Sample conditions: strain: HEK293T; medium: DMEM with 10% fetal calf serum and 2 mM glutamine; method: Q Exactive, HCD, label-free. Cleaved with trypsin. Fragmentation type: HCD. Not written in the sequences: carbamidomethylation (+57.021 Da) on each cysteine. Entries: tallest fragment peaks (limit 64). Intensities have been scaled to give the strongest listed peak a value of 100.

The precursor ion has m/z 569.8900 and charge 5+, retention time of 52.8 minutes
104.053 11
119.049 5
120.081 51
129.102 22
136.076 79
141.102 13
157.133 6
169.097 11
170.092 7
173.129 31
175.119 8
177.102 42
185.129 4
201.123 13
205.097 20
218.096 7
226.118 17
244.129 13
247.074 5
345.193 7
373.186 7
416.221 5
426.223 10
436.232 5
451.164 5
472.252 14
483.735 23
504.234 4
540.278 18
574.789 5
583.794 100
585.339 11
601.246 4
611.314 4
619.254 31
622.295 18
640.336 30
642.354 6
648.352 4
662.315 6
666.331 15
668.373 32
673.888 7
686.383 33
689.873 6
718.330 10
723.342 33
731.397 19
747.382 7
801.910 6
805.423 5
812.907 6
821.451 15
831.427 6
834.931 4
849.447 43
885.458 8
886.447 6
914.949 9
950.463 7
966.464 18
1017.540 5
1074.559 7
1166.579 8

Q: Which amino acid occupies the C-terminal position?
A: Arginine, symbol R.

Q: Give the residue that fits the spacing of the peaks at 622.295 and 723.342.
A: The residue matching the gap of 101.047 is threonine (T), residue mass 101.048.

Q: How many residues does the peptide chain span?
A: Length: 25 residues.

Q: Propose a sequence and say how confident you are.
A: VRTDITYPAGFMDVISIDKTGENFR (prob. 99%)

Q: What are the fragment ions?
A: 583.794 (y10^2), 136.076 (imm Y), 120.081 (b2-NH3^2), 849.447 (b7), 177.102 (int. GF-CO), 686.383 (b6), 723.342 (y6), 668.373 (b6-H2O), 173.129 (int. IS-CO), 619.254 (int. PAGFMD), 640.336 (y11^2), 483.735 (y8^2), 205.097 (int. GF), 540.278 (y9^2), 622.295 (y5), 966.464 (y8), 226.118 (int. PAG), 666.331 (y18^3), 821.451 (a7), 472.252 (b4), 244.129 (int. DK), 141.102 (int. PA-CO), 201.123 (int. IS), 169.097 (int. PA), 585.339 (b5), 104.053 (imm M), 426.223 (y7^2), 914.949 (y16^2), 1166.579 (y10), 175.119 (y1), 747.382 (y13^2), 1074.559 (b10), 950.463 (y17^2), 373.186 (int. RTD), 812.907 (y14^2), 689.873 (y12^2), 574.789 (y10-H2O^2), 247.074 (int. MD), 451.164 (int. GFMD), 416.221 (b7-H2O^2), 1017.540 (b9), 436.232 (y3), 611.314 (b11^2)

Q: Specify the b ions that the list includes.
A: b4, b5, b6, b7, b9, b10 and b11.

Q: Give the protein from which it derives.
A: Small ribosomal subunit protein eS4, X isoform (RPS4X, P62701), residues 76 to 100.